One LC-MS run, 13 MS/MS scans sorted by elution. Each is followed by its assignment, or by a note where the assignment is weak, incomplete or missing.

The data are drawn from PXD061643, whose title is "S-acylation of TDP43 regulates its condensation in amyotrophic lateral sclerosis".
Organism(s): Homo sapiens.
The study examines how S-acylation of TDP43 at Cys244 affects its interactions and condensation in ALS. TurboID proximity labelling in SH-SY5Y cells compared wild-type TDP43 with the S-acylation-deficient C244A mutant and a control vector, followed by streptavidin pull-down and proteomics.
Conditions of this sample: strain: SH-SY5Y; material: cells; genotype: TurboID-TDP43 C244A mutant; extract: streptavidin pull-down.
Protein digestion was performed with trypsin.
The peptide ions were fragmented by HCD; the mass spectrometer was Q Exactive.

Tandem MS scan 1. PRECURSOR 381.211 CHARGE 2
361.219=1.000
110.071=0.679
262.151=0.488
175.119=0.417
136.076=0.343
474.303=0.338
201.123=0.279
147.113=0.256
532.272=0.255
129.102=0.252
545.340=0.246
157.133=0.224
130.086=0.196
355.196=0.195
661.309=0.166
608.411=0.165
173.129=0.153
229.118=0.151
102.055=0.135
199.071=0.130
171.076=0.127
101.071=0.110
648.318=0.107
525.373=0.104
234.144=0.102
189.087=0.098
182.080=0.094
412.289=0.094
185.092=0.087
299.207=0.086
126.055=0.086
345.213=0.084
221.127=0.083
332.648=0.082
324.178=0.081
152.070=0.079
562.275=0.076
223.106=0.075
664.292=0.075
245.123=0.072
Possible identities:
1) ESAIVSR (confidence 99%)
Calculated mass: 760.4079 Da
Residues the ladder does not order: E1-S2
Peak identities: 102.055 (a1) | 175.119 (y1) | 189.087 (a2) | 199.071 (b2-H2O) | 245.123 (y2-NH3) | 262.151 (y2) | 361.219 (y3) | 474.303 (y4) | 545.340 (y5)

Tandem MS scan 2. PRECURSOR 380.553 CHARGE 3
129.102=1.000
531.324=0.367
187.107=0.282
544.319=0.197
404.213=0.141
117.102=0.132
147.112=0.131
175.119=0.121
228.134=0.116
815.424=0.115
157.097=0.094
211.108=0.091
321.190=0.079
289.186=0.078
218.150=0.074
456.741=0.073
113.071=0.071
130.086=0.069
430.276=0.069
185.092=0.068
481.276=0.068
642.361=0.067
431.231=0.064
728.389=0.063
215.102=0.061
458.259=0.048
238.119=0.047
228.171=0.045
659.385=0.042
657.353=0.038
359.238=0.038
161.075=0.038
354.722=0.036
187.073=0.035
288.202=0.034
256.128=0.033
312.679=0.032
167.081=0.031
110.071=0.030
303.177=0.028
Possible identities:
1) VKPSAAS[-18.0106]IDAAK (confidence 75%)
2) VKPSAASID[-18.0106]AAK (confidence 5%)
Localization is not certain.
Peak identities under the best match: 129.102 (y1-H2O) | 130.086 (y1-NH3) | 147.112 (y1) | 218.150 (y2) | 228.171 (b2) | 238.119 (int(PSA-H2O)) | 256.128 (int(PSA)) | 289.186 (y3) | 303.177 (b7-H2O++) | 404.213 (y4) | 456.741 (y10++) | 657.353 (y7) | 728.389 (y8) | 815.424 (y9)

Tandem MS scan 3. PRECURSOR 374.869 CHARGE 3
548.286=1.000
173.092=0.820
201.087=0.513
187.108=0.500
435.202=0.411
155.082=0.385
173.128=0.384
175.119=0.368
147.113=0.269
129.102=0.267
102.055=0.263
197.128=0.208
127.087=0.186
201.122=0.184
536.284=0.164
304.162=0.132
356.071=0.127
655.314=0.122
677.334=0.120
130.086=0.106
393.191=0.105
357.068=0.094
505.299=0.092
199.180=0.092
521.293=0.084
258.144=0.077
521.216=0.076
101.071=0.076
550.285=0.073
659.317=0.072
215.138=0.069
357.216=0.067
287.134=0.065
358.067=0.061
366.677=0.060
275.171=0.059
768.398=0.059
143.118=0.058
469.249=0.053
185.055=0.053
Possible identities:
1) TVGPLGEGGAHK (confidence 95%)
Calculated mass: 1121.5829 Da
Residues the ladder does not order: T1-V2, P4-L5, G6-E7, A10-H11
Peak identities: 102.055 (imm(E)) | 129.102 (y1-H2O) | 130.086 (y1-NH3) | 147.113 (y1) | 173.128 (a2) | 201.122 (b2) | 258.144 (b3) | 469.249 (y5) | 655.314 (y7) | 768.398 (b9)

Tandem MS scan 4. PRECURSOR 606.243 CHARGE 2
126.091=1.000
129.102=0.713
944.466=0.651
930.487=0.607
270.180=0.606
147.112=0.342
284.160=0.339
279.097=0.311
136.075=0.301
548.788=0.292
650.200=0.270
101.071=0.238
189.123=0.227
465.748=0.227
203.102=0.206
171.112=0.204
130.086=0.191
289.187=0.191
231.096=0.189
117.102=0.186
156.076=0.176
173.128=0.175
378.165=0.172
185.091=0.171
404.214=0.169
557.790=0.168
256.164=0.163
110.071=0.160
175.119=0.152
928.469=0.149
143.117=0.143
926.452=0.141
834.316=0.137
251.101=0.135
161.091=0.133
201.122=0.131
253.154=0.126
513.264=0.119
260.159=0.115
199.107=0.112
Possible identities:
1) YDVAISSC[+57.0215]C[+57.0215]H (confidence 55%)
Peak identities: 110.071 (imm(H)) | 136.075 (imm(Y)) | 156.076 (y1) | 251.101 (a2) | 279.097 (b2) | 378.165 (b3) | 650.200 (y5) | 834.316 (y7)

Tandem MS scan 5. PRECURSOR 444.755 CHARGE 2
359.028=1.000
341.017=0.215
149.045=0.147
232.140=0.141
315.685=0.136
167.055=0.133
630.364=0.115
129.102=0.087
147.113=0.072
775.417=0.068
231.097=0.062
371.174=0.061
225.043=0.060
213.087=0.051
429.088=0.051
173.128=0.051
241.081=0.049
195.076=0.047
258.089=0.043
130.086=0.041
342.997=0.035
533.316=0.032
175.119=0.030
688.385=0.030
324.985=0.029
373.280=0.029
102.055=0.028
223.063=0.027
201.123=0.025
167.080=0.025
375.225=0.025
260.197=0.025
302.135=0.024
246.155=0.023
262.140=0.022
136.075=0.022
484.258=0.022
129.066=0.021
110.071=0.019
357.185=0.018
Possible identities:
1) ISDVVLDK (confidence 85%)
Calculated mass: 887.4964 Da
Residues the ladder does not order: D3-V5
Peak identities: 129.102 (y1-H2O) | 130.086 (y1-NH3) | 147.113 (y1) | 173.128 (a2) | 201.123 (b2) | 262.140 (y2) | 375.225 (y3) | 688.385 (y6) | 775.417 (y7)

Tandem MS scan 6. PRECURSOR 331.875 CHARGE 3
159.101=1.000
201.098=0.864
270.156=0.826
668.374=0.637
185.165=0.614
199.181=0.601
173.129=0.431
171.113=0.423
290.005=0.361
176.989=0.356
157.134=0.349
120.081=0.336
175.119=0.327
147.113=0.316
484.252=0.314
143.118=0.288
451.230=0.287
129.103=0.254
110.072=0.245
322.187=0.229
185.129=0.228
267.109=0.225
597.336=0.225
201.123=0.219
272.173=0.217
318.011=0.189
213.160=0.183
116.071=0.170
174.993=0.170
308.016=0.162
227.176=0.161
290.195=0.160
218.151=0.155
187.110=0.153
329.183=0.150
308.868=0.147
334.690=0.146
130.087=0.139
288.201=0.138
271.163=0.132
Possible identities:
1) VLIALHEAK (confidence 99%)
Calculated mass: 992.6019 Da
Residues the ladder does not order: V1-L2, H6-E7
Peak identities: 110.072 (imm(H)) | 129.103 (y1-H2O) | 130.087 (y1-NH3) | 147.113 (y1) | 185.165 (a2) | 201.123 (y2-NH3) | 213.160 (b2) | 218.151 (y2) | 322.187 (int(ALH)) | 329.183 (y3-H2O) | 334.690 (y6++) | 451.230 (int(ALHE)) | 484.252 (y4) | 597.336 (y5) | 668.374 (y6)

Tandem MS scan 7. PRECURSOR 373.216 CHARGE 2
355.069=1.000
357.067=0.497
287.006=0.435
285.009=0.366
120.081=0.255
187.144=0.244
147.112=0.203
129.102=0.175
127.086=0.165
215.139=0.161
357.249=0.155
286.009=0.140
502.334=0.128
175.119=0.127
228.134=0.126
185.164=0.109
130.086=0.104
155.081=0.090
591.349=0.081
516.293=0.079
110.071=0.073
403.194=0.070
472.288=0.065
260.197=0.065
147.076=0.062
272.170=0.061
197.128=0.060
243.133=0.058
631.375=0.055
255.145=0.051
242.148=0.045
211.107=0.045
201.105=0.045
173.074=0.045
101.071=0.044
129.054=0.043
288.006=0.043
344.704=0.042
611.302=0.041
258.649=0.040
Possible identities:
1) GPSFPLK (confidence 98%)
Calculated mass: 744.4170 Da
Residues the ladder does not order: S3-F4
Peak identities: 120.081 (imm(F)) | 127.086 (a2) | 129.102 (y1-H2O) | 130.086 (y1-NH3) | 147.112 (y1) | 155.081 (b2) | 260.197 (y2) | 344.704 (y6++) | 357.249 (y3) | 591.349 (y5)

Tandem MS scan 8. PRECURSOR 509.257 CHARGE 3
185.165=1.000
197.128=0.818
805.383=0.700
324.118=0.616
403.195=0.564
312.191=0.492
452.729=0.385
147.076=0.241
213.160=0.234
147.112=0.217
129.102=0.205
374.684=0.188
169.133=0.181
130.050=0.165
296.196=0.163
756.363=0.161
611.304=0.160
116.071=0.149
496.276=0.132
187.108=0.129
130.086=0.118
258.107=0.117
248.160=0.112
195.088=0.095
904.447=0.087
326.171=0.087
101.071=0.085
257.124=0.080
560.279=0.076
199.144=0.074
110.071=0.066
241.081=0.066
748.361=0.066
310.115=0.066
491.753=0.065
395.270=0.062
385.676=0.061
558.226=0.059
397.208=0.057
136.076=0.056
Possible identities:
1) KAGVNN[+0.9840]GNPLDAVQQ (confidence 40%)
2) KAGVNNGN[+0.9840]PLDAVQQ (confidence 10%)
3) KAGVN[+0.9840]NGNPLDAVQQ (confidence 5%)
Localization is not certain.
Peak identities under the best match: 101.071 (imm(Q)) | 130.050 (y1-NH3) | 147.076 (y1) | 257.124 (y2-H2O) | 258.107 (y2-NH3) | 560.279 (y5) | 756.363 (b8)

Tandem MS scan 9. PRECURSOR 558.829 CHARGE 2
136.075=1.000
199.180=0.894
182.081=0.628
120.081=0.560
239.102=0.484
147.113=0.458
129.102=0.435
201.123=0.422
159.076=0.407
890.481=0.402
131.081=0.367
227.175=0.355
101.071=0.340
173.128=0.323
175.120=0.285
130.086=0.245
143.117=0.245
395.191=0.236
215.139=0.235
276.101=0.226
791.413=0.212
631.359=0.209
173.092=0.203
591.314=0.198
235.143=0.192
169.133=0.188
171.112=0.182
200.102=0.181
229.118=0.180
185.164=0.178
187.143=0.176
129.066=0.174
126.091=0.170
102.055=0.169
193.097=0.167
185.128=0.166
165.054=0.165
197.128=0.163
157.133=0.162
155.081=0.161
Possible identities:
1) LIVSVDETIK (confidence 75%)
Peak identities: 102.055 (imm(E)) | 129.102 (y1-H2O) | 130.086 (y1-NH3) | 147.113 (y1) | 199.180 (a2) | 227.175 (b2) | 791.413 (y7) | 890.481 (y8)

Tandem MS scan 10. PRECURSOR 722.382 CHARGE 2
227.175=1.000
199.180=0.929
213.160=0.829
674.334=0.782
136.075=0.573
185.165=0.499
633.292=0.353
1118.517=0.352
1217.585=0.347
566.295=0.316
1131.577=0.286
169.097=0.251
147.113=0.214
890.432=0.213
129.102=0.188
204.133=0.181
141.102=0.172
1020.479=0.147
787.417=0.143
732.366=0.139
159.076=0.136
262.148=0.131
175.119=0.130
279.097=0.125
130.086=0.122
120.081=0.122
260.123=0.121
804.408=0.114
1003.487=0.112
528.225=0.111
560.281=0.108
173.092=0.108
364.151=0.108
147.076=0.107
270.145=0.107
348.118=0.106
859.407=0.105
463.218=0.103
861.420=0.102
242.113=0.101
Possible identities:
1) ILVDDTLPSEVDK (confidence 99%)
Calculated mass: 1442.7504 Da
Residues the ladder does not order: D5-T6, P8-D12
Peak identities: 129.102 (y1-H2O) | 130.086 (y1-NH3) | 147.113 (y1) | 199.180 (a2) | 227.175 (b2) | 528.225 (int(PSEVD)) | 674.334 (y6) | 787.417 (y7) | 1003.487 (y9) | 1118.517 (y10) | 1217.585 (y11)

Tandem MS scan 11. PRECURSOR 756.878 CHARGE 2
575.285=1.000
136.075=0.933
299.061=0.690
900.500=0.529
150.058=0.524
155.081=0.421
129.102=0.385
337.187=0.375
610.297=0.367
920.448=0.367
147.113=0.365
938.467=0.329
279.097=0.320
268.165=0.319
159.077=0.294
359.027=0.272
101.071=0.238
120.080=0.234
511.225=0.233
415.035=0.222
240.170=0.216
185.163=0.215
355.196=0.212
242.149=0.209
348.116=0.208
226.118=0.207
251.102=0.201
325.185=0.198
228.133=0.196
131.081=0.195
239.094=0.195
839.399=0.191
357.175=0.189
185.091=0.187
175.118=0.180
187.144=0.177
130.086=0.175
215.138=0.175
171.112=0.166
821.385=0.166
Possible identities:
1) AVGTPGGGGGGAVPGISAM (confidence 85%)
Calculated mass: 1511.7402 Da
Residues the ladder does not order: A1-V2, T4-A12, P14-A18
Peak identities: 150.058 (y1) | 171.112 (b2) | 228.133 (b3) | 268.165 (int(AVP)) | 325.185 (int(GAVP)) | 355.196 (int(VGTP)) | 575.285 (y6) | 821.385 (b12-H2O) | 839.399 (b12) | 920.448 (b13-H2O) | 938.467 (b13)

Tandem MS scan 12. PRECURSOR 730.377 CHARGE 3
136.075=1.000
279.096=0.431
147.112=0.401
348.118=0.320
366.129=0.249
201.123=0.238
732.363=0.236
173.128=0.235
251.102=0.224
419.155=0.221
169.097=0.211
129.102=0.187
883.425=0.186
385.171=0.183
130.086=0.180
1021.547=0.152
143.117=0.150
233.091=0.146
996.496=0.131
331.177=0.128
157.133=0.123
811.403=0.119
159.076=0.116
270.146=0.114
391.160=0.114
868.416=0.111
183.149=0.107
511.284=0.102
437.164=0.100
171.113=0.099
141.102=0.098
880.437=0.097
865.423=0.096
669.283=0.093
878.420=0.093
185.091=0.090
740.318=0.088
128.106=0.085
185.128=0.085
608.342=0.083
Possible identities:
1) GLGGIGM[+15.9949]GLGPGGQPIDANHLNK (confidence 35%)
2) GLGGIGMGLGP[+15.9949]GGQPIDANHLNK (confidence 20%)
Localization is not certain.
Peak identities under the best match: 129.102 (y1-H2O) | 130.086 (y1-NH3) | 143.117 (a2) | 147.112 (y1) | 171.113 (b2) | 511.284 (y9++) | 811.403 (y7) | 1021.547 (y9)

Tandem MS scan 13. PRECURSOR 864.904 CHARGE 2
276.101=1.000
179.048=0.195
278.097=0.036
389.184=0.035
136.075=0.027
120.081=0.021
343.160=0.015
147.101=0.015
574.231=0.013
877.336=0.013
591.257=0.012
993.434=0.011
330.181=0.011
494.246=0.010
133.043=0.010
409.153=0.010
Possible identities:
1) GMYGIENEVFLSLPC[+57.0215] (confidence 90%)
Calculated mass: 1727.7899 Da
Residues the ladder does not order: G1-G4, I5-V9, F10-S12
Peak identities: 120.081 (imm(F)) | 133.043 (imm(C(cam))) | 136.075 (imm(Y)) | 179.048 (y1) | 276.101 (y2) | 343.160 (int(NEV)) | 389.184 (y3) | 409.153 (b4) | 877.336 (b8-NH3) | 993.434 (b9)